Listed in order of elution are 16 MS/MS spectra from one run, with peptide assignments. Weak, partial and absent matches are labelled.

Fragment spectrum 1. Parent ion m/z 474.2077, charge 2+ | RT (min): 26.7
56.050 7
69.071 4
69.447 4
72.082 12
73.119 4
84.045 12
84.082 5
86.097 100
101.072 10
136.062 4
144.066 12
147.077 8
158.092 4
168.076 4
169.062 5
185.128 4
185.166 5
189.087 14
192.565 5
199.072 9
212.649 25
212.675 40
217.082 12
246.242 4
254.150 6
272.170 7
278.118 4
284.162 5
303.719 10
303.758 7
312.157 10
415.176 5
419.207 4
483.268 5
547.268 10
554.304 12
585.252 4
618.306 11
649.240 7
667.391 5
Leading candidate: QGISM(ox)HMQ
Conf.: 65%
Other candidates: none of these, probability 35%
Fragment ions: y1 +Q = 147.077, y2 +M = 278.118, y3 +H = 415.176, y5 +SM(ox) = 649.240, b2-H2O = 168.076, b2-NH3 = 169.062, a1 = 101.072, a2 = 158.092, imm Q-NH3 = 84.045, imm L/I = 86.097

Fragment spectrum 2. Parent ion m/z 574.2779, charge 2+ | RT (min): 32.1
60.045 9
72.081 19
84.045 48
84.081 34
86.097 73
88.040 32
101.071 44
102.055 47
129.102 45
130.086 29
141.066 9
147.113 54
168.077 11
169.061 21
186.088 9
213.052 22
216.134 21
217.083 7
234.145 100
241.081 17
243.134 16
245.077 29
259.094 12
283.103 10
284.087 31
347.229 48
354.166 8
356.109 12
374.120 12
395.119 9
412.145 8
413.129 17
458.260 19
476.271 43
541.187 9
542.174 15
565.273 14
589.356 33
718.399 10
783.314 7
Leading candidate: QGDEEIELSK
Conf.: 99%
PTMs: none
Mass error: +0.7 ppm
Matched intensity: 93%
Residues the ladder does not order: Q1-G2, D3-E4
Fragment ions: y1 +K = 147.113, y2 +S = 234.145, y3 +L = 347.229, y4 +E = 476.271, y5 +I = 589.356, y6 +E = 718.399, b2 +QG = 186.088, y1-H2O = 129.102, y1-NH3 = 130.086, y2-H2O = 216.134, y4-H2O = 458.260, b2-H2O = 168.077, b2-NH3 = 169.061, b3-H2O = 283.103, b3-NH3 = 284.087, b4-H2O = 412.145, b4-NH3 = 413.129, b5-H2O = 541.187, b5-NH3 = 542.174, b7-H2O = 783.314, a1 = 101.071, parent-H2O 2+ = 565.273, internal-DE-CO = 217.083, internal-EE-H2O = 241.081, internal-EI = 243.134, internal-DE = 245.077, internal-EE = 259.094, internal-DEE-H2O = 356.109, internal-DEE = 374.120, imm S = 60.045, imm E-H2O = 84.045, imm K-NH3 = 84.081, imm L/I = 86.097, imm D = 88.040, imm E = 102.055

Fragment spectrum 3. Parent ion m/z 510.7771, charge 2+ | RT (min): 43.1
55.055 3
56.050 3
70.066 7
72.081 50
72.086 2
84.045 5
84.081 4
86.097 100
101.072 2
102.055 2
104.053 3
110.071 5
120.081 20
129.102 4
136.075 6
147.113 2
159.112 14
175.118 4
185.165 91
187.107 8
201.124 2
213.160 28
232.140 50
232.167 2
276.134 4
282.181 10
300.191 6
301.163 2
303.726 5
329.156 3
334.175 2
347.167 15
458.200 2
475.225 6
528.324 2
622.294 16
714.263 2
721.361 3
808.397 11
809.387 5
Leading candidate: LVSVFQN(deam)GR
Conf.: 99%
PTMs: deamidation on N7
Mass error: -0.3 ppm
Matched intensity: 88%
Residues the ladder does not order: L1-V2
Fragment ions: y1 +R = 175.118, y2 +G = 232.140, y3 +N(deam) = 347.167, y4 +Q = 475.225, y5 +F = 622.294, y6 +V = 721.361, y7 +S = 808.397, b2 +LV = 213.160, b3 +S = 300.191, y3-H2O = 329.156, y4-NH3 = 458.200, b3-H2O = 282.181, a2 = 185.165, internal-VS-CO = 159.112, internal-VS = 187.107, internal-FQ = 276.134, internal-SVF = 334.175, imm V = 72.081, imm Q-NH3 = 84.045, imm L/I = 86.097, imm Q = 101.072, imm F = 120.081

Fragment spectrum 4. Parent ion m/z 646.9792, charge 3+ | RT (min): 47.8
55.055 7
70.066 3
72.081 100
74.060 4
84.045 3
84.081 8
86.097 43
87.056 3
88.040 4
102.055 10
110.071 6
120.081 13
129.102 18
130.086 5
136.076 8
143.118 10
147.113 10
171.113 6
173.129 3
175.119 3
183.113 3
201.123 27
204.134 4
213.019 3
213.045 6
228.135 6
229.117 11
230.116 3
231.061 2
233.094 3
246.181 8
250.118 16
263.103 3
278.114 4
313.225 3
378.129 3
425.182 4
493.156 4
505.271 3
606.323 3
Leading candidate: unidentified

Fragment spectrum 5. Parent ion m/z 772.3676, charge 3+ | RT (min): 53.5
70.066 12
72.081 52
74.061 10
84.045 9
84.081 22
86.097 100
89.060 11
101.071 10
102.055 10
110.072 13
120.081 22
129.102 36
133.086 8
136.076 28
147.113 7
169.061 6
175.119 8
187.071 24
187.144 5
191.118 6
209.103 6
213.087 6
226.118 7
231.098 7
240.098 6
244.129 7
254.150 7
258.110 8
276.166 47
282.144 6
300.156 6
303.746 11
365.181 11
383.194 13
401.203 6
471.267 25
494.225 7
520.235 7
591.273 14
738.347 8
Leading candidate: EGLTEQEVADKYAAAFAEDTR picked at isotope +1
Conf.: 90%
PTMs: none
Matched intensity: 72%
Residues the ladder does not order: E1-G2, E5-A15, E18-D19
Fragment ions: y1 +R = 175.119, y2 +T = 276.166, y4 +ED = 520.235, y5 +A = 591.273, y6 +F = 738.347, b2 +EG = 187.071, b3 +L = 300.156, b4 +T = 401.203, b2-H2O = 169.061, b3-H2O = 282.144, b4-H2O = 383.194, a1 = 102.055, internal-TE-H2O = 213.087, internal-TE = 231.098, internal-EQ-H2O = 240.098, internal-DK = 244.129, internal-EQ = 258.110, imm V = 72.081, imm T = 74.061, imm E-H2O = 84.045, imm K-NH3 = 84.081, imm L/I = 86.097, imm Q = 101.071, imm F = 120.081, imm Y = 136.076

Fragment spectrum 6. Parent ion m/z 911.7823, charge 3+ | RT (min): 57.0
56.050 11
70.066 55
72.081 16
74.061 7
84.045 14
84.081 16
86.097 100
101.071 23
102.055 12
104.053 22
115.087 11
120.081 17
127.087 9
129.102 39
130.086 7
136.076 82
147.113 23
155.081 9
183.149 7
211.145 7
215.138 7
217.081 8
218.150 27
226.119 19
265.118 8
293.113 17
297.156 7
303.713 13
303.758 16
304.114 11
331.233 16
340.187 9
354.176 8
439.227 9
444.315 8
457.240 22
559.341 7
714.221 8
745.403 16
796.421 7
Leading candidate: AADKAPLEIYESDTMGPQAADDLLAK
Conf.: 90%
PTMs: none
Mass error: +1.3 ppm
Matched intensity: 88%
Residues the ladder does not order: A1-A5, P6-E8, I9-A19, A20-D21
Fragment ions: y1 +K = 147.113, y1 2+ = 74.061, y2 +A = 218.150, y3 +L = 331.233, y4 +L = 444.315, y5 +D = 559.341, y7 +AD = 745.403, b5 = 457.240, b8 +PLE = 796.421, y1-H2O = 129.102, y1-NH3 = 130.086, b5-H2O = 439.227, a2 = 115.087, internal-GP-CO = 127.087, internal-GP = 155.081, internal-PL-CO = 183.149, internal-PL = 211.145, internal-ES = 217.081, internal-PQ = 226.119, internal-YE-CO = 265.118, internal-YE = 293.113, internal-PQA = 297.156, internal-SDT = 304.114, internal-PLE = 340.187, internal-GPQA = 354.176, imm P = 70.066, imm E-H2O = 84.045, imm K-NH3 = 84.081, imm L/I = 86.097, imm Q = 101.071, imm E = 102.055, imm M = 104.053, imm Y = 136.076

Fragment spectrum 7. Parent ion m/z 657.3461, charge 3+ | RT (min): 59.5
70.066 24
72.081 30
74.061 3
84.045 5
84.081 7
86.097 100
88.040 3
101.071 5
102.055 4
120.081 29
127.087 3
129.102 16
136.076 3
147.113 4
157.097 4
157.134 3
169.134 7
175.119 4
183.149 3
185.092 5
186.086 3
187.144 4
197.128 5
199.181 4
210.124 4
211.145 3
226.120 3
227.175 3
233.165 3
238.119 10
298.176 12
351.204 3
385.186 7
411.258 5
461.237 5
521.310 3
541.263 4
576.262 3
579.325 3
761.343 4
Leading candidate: PVPINTDVILFGQDGQEK
Conf.: 70%
Other candidates: none of these, probability 30%
Fragment ions: y1 +K = 147.113, y1 2+ = 74.061, y4 +GQE = 461.237, y5 +D = 576.262, y7 +GQ = 761.343, b2 +PV = 197.128, b5 +PIN = 521.310, y1-H2O = 129.102, a2 = 169.134, internal-PI-CO = 183.149, internal-GQ = 186.086, internal-IL-CO = 199.181, internal-PI = 211.145, internal-IL = 227.175, internal-PINTD = 541.263, imm P = 70.066, imm V = 72.081, imm E-H2O = 84.045, imm K-NH3 = 84.081, imm L/I = 86.097, imm D = 88.040, imm Q = 101.071, imm E = 102.055, imm F = 120.081

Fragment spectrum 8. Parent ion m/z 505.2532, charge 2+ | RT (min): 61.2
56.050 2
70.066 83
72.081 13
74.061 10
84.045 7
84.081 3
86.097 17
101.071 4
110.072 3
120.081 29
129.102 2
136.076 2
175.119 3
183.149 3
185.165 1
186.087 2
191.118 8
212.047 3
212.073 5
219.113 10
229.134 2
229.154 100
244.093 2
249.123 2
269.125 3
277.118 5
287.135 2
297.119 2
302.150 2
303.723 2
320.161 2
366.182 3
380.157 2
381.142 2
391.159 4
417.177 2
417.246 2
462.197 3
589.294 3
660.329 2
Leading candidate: unidentified

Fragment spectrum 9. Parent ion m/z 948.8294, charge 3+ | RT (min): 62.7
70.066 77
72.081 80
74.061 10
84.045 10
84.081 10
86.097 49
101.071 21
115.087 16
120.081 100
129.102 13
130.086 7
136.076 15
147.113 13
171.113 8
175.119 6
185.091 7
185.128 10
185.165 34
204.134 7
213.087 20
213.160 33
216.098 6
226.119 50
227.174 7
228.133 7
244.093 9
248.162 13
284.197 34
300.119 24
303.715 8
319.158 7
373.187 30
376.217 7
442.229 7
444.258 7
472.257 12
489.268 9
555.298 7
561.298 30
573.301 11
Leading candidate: LVALEQAFPQFVTPDSPTQNVGGAQTK picked at isotope +1
Conf.: 25%
Other candidates: none of these, probability 75%
Fragment ions: y1 +K = 147.113, y1 2+ = 74.061, y2 +T = 248.162, y3 +Q = 376.217, y6 +GGA = 561.298, b2 +LV = 213.160, b3 +A = 284.197, y1-H2O = 129.102, y1-NH3 = 130.086, a2 = 185.165, internal-VA = 171.113, internal-SP = 185.091, internal-AL = 185.128, internal-PD = 213.087, internal-PQ = 226.119, internal-PDS = 300.119, internal-FPQ = 373.187, internal-ALEQ = 442.229, internal-PQFV = 472.257, internal-PQFVT = 573.301, imm P = 70.066, imm V = 72.081, imm E-H2O = 84.045, imm K-NH3 = 84.081, imm L/I = 86.097, imm Q = 101.071, imm F = 120.081

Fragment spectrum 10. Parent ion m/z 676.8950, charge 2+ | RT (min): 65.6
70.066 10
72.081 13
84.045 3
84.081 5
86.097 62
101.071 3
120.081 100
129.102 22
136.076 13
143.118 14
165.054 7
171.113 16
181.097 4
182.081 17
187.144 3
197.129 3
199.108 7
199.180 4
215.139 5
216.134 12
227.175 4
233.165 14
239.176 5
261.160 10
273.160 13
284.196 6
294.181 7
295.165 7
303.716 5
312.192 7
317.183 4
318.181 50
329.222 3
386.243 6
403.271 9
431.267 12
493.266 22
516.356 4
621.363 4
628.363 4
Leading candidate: GLFLLTSKPTLY
Conf.: 99%
PTMs: none
Mass error: +0.2 ppm
Matched intensity: 82%
Residues the ladder does not order: G1-L2, L5-S7, P9-T10
Fragment ions: y1 +Y = 182.081, y2 +L = 295.165, y4 +PT = 493.266, y5 +K = 621.363, b2 +GL = 171.113, b3 +F = 318.181, b4 +L = 431.267, a2 = 143.118, a4 = 403.271, internal-PT-H2O = 181.097, internal-LT-CO = 187.144, internal-LT-H2O = 197.129, internal-PT = 199.108, internal-LL-CO = 199.180, internal-LT = 215.139, internal-SK = 216.134, internal-LL = 227.175, internal-LF-CO = 233.165, internal-LF = 261.160, internal-PTL-H2O = 294.181, internal-PTL = 312.192, internal-TSK = 317.183, imm P = 70.066, imm K-NH3 = 84.081, imm L/I = 86.097, imm F = 120.081, imm Y = 136.076

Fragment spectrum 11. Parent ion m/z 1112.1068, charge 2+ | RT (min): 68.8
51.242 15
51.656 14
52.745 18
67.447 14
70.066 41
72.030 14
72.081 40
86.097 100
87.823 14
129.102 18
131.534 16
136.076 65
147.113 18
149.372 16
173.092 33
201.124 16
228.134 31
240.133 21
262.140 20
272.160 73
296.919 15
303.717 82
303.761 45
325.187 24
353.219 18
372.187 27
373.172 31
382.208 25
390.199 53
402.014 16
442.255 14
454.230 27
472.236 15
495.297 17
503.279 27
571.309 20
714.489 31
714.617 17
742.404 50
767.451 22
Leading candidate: TAVIEGLAQAIAAGDVPAAIQDK picked at isotope +1
Conf.: 90%
PTMs: none
Matched intensity: 50%
Residues the ladder does not order: T1-A2, I4-G6, L7-V16, P17-A19
Fragment ions: y1 +K = 147.113, y2 +D = 262.140, y3 +Q = 390.199, y4 +I = 503.279, y7 +PAA = 742.404, b2 +TA = 173.092, b3 +V = 272.160, b6 +IEG = 571.309, y1-H2O = 129.102, y3-H2O = 372.187, y3-NH3 = 373.172, internal-PAA = 240.133, internal-PAAI = 353.219, imm P = 70.066, imm V = 72.081, imm L/I = 86.097

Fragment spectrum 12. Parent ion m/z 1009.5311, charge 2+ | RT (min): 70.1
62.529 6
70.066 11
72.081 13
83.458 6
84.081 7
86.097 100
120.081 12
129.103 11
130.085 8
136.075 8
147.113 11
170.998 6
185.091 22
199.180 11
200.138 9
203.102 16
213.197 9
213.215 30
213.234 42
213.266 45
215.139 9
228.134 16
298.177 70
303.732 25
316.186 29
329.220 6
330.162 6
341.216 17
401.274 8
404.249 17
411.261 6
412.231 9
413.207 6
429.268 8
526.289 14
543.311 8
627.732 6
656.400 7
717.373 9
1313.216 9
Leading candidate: TTLLNIMATLDNPTN(deam)GSIK
Conf.: 90%
PTMs: deamidation on N15
Mass error: +3.7 ppm
Matched intensity: 64%
Residues the ladder does not order: M7-N12, P13-N15, G16-I18
Fragment ions: y1 +K = 147.113, y4 +GSI = 404.249, y7 +PTN(deam) = 717.373, b2 +TT = 203.102, b3 +L = 316.186, b4 +L = 429.268, b5 +N = 543.311, b6 +I = 656.400, y1-H2O = 129.103, y1-NH3 = 130.085, y3-H2O = 329.220, b2-H2O = 185.091, b3-H2O = 298.177, b4-H2O = 411.261, b5-NH3 = 526.289, a4 = 401.274, internal-LN-CO = 200.138, internal-TL = 215.139, internal-LN = 228.134, internal-TLD = 330.162, internal-LLN = 341.216, imm P = 70.066, imm K-NH3 = 84.081, imm L/I = 86.097

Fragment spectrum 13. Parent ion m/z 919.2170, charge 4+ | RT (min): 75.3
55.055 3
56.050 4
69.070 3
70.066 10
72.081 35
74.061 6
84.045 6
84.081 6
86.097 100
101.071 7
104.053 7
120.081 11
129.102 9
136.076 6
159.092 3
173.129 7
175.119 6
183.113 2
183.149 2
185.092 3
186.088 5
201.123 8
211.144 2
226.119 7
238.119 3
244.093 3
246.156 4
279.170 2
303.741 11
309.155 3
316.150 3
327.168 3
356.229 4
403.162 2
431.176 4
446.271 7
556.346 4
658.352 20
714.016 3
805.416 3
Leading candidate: KAGVTVDEGQISLDDPQTWDIVTTLANFPDTVAR picked at isotope +1
Conf.: 60%
Other candidates: none of these, probability 40%
Fragment ions: y1 +R = 175.119, y2 +A = 246.156, y4 +TV = 446.271, y6 +PD = 658.352, y7 +F = 805.416, b4 = 356.229, b6 +TV = 556.346, b2-NH3 = 183.113, b3-H2O 2+ = 120.081, internal-VT-CO = 173.129, internal-GQ = 186.088, internal-VT = 201.123, internal-PQ = 226.119, internal-PQT-H2O = 309.155, internal-TVD = 316.150, internal-PQT = 327.168, internal-TWD = 403.162, internal-SLDD = 431.176, imm P = 70.066, imm V = 72.081, imm T = 74.061, imm E-H2O = 84.045, imm K-NH3 = 84.081, imm L/I = 86.097, imm Q = 101.071, imm W = 159.092

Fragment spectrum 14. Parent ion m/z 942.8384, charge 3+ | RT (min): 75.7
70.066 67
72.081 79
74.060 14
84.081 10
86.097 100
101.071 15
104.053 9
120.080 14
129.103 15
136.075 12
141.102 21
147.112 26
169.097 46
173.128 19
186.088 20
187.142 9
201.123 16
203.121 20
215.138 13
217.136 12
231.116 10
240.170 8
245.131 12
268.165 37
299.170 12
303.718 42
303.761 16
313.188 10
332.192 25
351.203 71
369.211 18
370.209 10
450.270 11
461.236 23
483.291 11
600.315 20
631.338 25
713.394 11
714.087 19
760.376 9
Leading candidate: MVGGAALLADGALTPAVTVTSAVEGLEGQK
Conf.: 85%
Other candidates: none of these, probability 15%
PTMs: none
Mass error: +3.2 ppm
Matched intensity: 73%
Residues the ladder does not order: M1-V2, G3-L7, A9-V23, G25-L26, G28-Q29
Fragment ions: y1 +K = 147.112, y1 2+ = 74.060, y3 +GQ = 332.192, y4 +E = 461.236, y6 +GL = 631.338, y7 +E = 760.376, b2 +MV = 231.116, b7 = 600.315, b8 +L = 713.394, y1-H2O = 129.103, a2 = 203.121, internal-PA-CO = 141.102, internal-PA = 169.097, internal-VT-CO = 173.128, internal-GQ = 186.088, internal-LT-CO = 187.142, internal-VT = 201.123, internal-LT = 215.138, internal-PAV = 268.165, internal-GAAL = 313.188, internal-TPAV = 369.211, imm P = 70.066, imm V = 72.081, imm K-NH3 = 84.081, imm L/I = 86.097, imm Q = 101.071, imm M = 104.053

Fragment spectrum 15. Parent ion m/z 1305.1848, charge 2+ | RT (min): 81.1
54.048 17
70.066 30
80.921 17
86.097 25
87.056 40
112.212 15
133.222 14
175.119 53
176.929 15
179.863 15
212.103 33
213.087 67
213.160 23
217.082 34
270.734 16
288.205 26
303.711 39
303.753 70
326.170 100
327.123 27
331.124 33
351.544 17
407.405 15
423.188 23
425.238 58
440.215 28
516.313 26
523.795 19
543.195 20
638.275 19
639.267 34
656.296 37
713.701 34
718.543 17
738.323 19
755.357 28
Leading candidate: SENPDLVLLDQMLPEVEGIEVLR picked at isotope +1
Conf.: 90%
PTMs: none
Matched intensity: 50%
Residues the ladder does not order: S1-E2, P4-V7, L8-I19, E20-V21
Fragment ions: y1 +R = 175.119, y2 +L = 288.205, y4 +EV = 516.313, b2 +SE = 217.082, b3 +N = 331.124, b7 = 755.357, b6-H2O = 638.275, b6-NH3 = 639.267, b7-NH3 = 738.323, internal-PDL = 326.170, internal-PDLV = 425.238, internal-NPDL = 440.215, imm P = 70.066, imm L/I = 86.097, imm N = 87.056

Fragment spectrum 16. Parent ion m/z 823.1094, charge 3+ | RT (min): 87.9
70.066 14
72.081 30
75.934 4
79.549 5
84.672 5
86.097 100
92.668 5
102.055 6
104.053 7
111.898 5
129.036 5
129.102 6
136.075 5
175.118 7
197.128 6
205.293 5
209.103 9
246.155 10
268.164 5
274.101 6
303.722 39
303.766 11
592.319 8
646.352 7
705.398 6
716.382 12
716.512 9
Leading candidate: HAVGNLLIAALTEMTGDISEAIAR picked at isotope +1
Conf.: 75%
Other candidates: none of these, probability 25%
Fragment ions: y1 +R = 175.118, y2 +A = 246.155, y6 = 646.352, b2 +HA = 209.103, b6 = 592.319, b7 +L = 705.398, y1-NH3 2+ = 79.549, internal-TGD = 274.101, imm V = 72.081, imm L/I = 86.097, imm E = 102.055, imm M = 104.053

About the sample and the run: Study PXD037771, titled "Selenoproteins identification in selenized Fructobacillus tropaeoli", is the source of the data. The specimen is from Fructobacillus tropaeoli. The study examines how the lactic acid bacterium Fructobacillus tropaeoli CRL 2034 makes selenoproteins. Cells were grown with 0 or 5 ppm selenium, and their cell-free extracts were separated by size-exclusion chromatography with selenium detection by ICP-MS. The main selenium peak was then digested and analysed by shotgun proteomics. Sample details: strain: CRL 2034; material: cell-free extract; medium: MRSf; time: 24 h growth; extract: size-exclusion chromatography selenium peak fraction, trypsin digest. Proteolytic enzyme: trypsin. Acquisition details: instrument Q Exactive HF, fragmentation HCD.